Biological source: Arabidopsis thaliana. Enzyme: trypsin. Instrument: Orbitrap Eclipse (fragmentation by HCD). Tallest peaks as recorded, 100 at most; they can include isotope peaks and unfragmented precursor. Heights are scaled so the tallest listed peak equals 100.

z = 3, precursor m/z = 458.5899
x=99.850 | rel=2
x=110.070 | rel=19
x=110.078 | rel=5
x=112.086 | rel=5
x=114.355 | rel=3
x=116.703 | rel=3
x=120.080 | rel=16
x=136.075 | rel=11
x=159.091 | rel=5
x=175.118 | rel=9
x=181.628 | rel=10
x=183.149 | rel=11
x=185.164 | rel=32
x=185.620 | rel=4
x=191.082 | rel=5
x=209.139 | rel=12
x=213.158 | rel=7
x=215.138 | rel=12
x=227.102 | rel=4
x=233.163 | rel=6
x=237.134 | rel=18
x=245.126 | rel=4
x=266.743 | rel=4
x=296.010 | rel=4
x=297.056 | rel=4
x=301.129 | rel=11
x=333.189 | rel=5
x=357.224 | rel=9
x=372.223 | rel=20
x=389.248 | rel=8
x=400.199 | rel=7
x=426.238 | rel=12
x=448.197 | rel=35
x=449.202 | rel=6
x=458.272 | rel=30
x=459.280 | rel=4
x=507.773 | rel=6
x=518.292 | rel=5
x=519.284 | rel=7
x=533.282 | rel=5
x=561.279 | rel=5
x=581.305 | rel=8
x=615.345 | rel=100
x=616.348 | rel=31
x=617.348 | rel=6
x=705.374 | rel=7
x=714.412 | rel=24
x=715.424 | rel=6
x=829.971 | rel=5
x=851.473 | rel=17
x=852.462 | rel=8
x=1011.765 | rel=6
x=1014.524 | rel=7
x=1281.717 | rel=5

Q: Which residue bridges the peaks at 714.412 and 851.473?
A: Spacing 137.061 -> histidine (H), residue mass 137.059.

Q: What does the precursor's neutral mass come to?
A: By the relation M = (m/z − 1.00728) × 3, M is 1372.748 Da.

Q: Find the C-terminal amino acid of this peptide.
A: Arginine, symbol R.

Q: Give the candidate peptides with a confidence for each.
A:
- VLFYHVPELTR | 99%

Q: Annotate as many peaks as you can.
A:
ion	m/z
y1	175.12
y3	389.25
y4	518.29
y5	615.35
y6	714.41
y7	851.47
y7++	426.24
y8	1014.52
y8++	507.77
y9++	581.31
b2	213.16
y3-NH3	372.22
a2	185.16
internal HV-CO	209.14
internal LT	215.14
internal PE	227.10
internal HV	237.13
internal YH	301.13
internal YHV	400.20
internal FYH	448.20
internal LFYH	561.28
H immonium	110.07
R-NH3 immonium	112.09
F immonium	120.08
Y immonium	136.08
internal FYH isotope	449.20
y5 isotope	616.35
y5 2nd isotope	617.35